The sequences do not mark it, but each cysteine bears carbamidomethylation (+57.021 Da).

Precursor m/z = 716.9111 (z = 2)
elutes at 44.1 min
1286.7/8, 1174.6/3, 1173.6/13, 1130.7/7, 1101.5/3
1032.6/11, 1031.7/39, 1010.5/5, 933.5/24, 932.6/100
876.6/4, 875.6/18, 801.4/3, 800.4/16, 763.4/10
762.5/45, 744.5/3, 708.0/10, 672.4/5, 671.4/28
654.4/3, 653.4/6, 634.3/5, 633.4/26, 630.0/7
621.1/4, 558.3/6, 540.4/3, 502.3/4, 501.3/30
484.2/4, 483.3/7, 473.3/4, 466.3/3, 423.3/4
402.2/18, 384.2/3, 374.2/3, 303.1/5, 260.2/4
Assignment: SSQVVGIEPLYIK
Confidence: 0.99
Formula: C66H109N15O20
Theoretical neutral mass: 1431.7973 Da
Explained intensity: 97%
Bonds covered: 10 of 12
Measured neutral mass: 1431.808 Da
Stretches of unproven order: P9-L10
Peak assignments:
  260.2 y2
  303.1 b3
  374.2 a4
  384.2 b4-H2O
  402.2 b4
  423.3 y3
  473.3 a5
  483.3 b5-H2O
  501.3 b5
  502.3 b5 iso1
  540.4 b6-H2O
  558.3 b6
  630.0 y11 2+
  633.4 y5
  634.3 y5 iso1
  653.4 b7-H2O
  671.4 b7
  672.4 b7 iso1
  708.0 parent-H2O 2+
  744.5 y6-H2O
  762.5 y6
  763.4 y6 iso1
  800.4 b8
  801.4 b8 iso1
  875.6 y7
  876.6 y7 iso1
  932.6 y8
  933.5 y8 iso1
  1010.5 b10
  1031.7 y9
  1032.6 y9 iso1
  1130.7 y10
  1173.6 b11
  1174.6 b11 iso1
  1286.7 b12

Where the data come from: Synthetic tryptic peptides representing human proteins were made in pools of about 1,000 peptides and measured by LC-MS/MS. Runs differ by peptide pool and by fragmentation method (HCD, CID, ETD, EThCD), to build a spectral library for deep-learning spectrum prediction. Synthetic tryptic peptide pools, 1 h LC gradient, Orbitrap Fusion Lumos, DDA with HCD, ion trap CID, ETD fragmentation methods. The sample: run type: standard; material: synthetic tryptic peptide pool. These are CID spectra. The fragment scans are low resolution (about ±0.5 m/z). The peptides are synthetic standards.